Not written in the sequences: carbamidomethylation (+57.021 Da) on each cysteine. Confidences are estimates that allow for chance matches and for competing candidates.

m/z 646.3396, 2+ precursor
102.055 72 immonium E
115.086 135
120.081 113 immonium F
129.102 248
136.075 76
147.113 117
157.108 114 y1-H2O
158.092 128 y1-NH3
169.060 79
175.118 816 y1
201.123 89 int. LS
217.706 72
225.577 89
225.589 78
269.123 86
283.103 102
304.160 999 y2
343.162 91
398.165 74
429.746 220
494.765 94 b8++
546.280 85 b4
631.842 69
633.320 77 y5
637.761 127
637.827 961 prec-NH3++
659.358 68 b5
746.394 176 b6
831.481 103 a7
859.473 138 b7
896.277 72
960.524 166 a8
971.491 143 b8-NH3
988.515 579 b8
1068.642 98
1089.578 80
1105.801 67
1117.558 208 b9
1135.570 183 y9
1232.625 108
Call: RFNQLSIEER [high, 98%]
Bond coverage: 7 of 9
Order not shown by the fragments: F2-Q4

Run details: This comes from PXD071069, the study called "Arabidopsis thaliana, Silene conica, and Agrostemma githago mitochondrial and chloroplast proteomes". The study asks how loss of mitochondrial tRNA and ribosomal protein genes has reshaped the mitochondrial translation machinery, by comparing proteomes of purified mitochondria, purified chloroplasts and total leaf tissue across flowering plants with different mitochondrial gene content. Two biological replicates were taken per species and sample type. This subset holds the Arabidopsis thaliana purified chloroplast replicates. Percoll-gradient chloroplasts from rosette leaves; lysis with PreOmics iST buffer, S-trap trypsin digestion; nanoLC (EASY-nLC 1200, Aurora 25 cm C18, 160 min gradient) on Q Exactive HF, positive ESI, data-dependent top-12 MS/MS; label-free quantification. Proteolysis: trypsin. How were the spectra acquired? On Q Exactive HF, using HCD.